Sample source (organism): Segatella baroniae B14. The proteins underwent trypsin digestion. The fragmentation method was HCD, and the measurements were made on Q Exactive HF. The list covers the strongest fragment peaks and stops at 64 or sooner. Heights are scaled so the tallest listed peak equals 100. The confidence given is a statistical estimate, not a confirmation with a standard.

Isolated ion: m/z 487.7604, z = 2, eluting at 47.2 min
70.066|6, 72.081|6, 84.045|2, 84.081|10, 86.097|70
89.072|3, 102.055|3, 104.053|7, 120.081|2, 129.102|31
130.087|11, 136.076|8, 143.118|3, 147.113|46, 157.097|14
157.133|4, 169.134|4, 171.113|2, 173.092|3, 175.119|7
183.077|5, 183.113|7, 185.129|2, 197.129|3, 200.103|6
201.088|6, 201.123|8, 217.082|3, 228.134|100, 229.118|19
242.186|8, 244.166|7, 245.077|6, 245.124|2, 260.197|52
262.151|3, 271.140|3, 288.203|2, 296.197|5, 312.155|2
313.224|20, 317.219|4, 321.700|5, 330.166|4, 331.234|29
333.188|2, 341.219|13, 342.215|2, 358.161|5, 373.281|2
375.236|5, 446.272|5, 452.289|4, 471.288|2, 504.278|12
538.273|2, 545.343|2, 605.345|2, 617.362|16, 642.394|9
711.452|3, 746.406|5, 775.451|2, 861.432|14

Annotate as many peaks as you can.
  175.119 y1+ +R
  262.151 y2+ +S
  375.236 y3+ +I
  504.278 y4+ +E
  617.362 y5+ +I
  746.406 y6+ +E
  861.432 y7+ +D
  229.118 b2+ +LD
  358.161 b3+ +E
  245.124 y2-NH3+
  201.123 a2+
  330.166 a3+
  84.045 imm. E-H2O
  86.097 imm. L/I
  102.055 imm. E

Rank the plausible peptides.
LDEIEISR (confidence 0.99)
Likely also present: EAMPVITGR (2+), giving b2+ 201.088, y3+ 333.188, y4+ 446.272, y5+ 545.343, y6+ 642.394